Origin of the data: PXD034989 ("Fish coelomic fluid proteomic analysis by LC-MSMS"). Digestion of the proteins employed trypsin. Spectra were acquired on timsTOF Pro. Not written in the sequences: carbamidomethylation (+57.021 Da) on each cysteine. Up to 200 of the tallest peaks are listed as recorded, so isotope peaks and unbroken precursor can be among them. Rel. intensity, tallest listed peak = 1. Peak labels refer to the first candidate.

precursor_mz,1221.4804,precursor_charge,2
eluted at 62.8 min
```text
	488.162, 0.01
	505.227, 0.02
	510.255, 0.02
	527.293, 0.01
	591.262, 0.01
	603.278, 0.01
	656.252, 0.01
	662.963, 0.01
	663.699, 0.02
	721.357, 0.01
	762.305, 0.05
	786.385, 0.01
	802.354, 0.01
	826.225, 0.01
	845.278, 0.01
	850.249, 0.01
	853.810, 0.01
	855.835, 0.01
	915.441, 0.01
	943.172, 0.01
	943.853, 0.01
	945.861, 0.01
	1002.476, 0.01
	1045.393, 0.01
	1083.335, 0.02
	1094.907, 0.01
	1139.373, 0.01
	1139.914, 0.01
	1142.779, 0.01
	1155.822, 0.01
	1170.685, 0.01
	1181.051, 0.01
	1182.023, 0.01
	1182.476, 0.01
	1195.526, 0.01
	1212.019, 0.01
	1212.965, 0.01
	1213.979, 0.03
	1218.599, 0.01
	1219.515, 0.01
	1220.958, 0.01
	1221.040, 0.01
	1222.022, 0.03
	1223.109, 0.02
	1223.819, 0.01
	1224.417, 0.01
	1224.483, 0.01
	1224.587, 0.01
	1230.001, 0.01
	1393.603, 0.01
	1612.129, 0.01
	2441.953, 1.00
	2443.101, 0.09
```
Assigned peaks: {"2441.953": "prec", "762.305": "y6", "505.227": "y4", "527.293": "b5", "1212.965": "prec-NH3^2+", "786.385": "b7", "1002.476": "b9", "915.441": "b8"}
Interpretation: WGIGICVESCSNDSDCPNDEK 60%
Observed mass: 2440.946 Da